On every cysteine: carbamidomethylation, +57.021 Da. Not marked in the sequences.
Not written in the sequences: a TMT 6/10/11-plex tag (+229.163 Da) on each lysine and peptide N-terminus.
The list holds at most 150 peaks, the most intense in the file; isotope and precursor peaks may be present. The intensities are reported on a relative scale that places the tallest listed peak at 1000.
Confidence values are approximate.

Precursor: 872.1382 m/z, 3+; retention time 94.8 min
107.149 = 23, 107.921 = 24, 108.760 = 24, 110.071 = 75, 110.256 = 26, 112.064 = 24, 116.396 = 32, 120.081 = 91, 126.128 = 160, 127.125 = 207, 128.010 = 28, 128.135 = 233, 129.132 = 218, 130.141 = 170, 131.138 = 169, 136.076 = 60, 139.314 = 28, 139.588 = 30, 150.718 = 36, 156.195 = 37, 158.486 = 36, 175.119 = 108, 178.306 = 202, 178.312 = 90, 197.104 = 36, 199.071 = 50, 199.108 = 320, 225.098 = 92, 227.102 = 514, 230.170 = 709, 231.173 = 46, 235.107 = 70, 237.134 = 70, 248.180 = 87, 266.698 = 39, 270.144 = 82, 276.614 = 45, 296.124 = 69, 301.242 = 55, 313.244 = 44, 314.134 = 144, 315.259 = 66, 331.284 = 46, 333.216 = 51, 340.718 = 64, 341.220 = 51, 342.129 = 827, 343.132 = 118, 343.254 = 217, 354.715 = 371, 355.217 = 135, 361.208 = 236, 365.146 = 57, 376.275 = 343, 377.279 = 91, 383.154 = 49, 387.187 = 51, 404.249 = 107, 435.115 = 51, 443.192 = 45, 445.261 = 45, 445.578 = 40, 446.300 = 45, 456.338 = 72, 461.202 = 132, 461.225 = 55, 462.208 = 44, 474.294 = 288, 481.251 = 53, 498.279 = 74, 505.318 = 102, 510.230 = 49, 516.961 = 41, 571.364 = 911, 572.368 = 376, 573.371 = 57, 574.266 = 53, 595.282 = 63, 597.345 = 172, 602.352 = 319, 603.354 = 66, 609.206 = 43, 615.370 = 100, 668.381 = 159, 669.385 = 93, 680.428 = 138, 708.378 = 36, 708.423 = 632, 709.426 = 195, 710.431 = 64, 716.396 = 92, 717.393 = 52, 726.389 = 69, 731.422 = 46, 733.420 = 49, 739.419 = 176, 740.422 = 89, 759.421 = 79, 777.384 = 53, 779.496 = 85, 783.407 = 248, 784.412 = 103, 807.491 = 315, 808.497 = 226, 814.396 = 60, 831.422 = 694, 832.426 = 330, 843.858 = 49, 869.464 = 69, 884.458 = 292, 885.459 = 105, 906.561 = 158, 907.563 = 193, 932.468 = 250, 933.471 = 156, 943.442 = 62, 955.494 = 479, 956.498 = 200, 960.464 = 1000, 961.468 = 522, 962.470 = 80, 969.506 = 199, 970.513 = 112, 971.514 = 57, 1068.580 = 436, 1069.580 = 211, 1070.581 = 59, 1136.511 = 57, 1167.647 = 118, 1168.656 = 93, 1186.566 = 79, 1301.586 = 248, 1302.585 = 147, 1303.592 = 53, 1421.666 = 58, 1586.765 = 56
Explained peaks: H immonium at 110.07, reporter at 126.13, reporter at 127.13, reporter at 128.14, reporter at 129.13, reporter at 130.14, reporter at 131.14, Y immonium at 136.08, intact tag at 230.17, intact tag isotope at 231.17, int(PES-H2O) at 296.12, int(PES) at 314.13, a1 at 315.26, b1 at 343.25, b4++ at 354.72, b4++ isotope at 355.22, y4-H2O++ at 361.21, y1 at 376.28, y1 isotope at 377.28, b5++ at 404.25, b2 at 456.34, y2 at 505.32, b3 at 571.36, b3 isotope at 572.37, b3 2nd isotope at 573.37, y3 at 668.38, y3 isotope at 669.39, a4 at 680.43, b4 at 708.42, b4 isotope at 709.43, b4 2nd isotope at 710.43, y4 at 739.42, y4 isotope at 740.42, a5 at 779.50, b5 at 807.49, b5 isotope at 808.50, b6 at 906.56, y6 at 969.51, y6 isotope at 970.51, y6 2nd isotope at 971.51
Candidates:
* IIDHVVPEPESSLTEAYEK (0.99)
PTMs: only the fixed ones; Calculated monoisotopic mass: 2613.3943 Da; Intensity explained: 39%; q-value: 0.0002; Protein match: Dihydropyrimidinase-related protein 3 (Dpysl3, Q62188); Position in protein: 104-122; Order not shown by the fragments: P7-L13, T14-E15

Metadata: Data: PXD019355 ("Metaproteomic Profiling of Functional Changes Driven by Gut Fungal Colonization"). Taxonomy: Mus musculus. Sample details: material: jejunal tissue. The sample was digested using trypsin. Peptides were fragmented with HCD and the spectra were recorded on Orbitrap Fusion Lumos.